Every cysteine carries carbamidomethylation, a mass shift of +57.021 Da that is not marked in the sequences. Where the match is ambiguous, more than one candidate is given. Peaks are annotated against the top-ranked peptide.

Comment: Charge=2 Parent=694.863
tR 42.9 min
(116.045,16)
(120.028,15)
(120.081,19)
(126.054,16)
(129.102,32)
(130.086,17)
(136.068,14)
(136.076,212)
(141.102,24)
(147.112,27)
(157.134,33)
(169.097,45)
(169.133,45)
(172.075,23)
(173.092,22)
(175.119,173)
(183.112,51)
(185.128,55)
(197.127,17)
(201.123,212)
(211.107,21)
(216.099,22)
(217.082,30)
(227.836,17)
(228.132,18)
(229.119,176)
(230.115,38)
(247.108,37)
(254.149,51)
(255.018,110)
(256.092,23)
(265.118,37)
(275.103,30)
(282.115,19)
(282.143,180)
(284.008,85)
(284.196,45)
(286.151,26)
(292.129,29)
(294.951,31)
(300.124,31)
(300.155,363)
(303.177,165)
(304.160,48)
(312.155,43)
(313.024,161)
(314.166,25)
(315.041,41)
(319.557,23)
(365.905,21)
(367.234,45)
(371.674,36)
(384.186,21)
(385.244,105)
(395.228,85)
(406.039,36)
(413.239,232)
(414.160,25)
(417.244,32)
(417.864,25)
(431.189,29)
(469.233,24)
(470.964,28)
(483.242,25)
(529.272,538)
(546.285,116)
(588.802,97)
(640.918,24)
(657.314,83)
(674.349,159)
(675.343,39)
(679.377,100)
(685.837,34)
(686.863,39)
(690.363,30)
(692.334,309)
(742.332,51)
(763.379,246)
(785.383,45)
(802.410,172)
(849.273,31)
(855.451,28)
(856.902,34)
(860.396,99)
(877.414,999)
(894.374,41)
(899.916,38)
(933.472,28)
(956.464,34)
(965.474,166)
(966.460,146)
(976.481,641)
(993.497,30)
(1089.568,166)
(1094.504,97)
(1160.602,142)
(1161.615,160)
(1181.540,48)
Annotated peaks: 175.119 y1 +R | 303.177 y2 +Q | 529.272 y4 +PE | 692.334 y5 +Y | 763.379 y6 +A | 877.414 y7 +N | 976.481 y8 +V | 1089.568 y9 +L | 1160.602 y10 +A | 229.119 b2 +EV | 300.155 b3 +A | 413.239 b4 +L | 286.151 y2-NH3 | 860.396 y7-NH3 | 211.107 b2-H2O | 282.143 b3-H2O | 395.228 b4-H2O | 679.377 b7-H2O | 201.123 a2 | 385.244 a4 | 157.134 AL-CO internal | 185.128 AL internal | 284.196 VAL internal | 136.076 imm. Y | 1161.615 y10 isotope
Potential peptides: {"EVALVNAYPEQR": "near certain, 99%"}
Monoisotopic mass: 1387.7096 Da
Intensity explained: 63%
Bond coverage: 9 of 11
Protein match: Serine-rich single-pass membrane protein 1 (SSMEM1, Q8WWF3)
Protein positions: 116-127
Organism: Homo sapiens
Observed mass: 1387.711 Da
Residues whose order the peaks leave open: E1-V2, P9-E10

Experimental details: The sample derives from Homo sapiens. How were the ions fragmented? By HCD.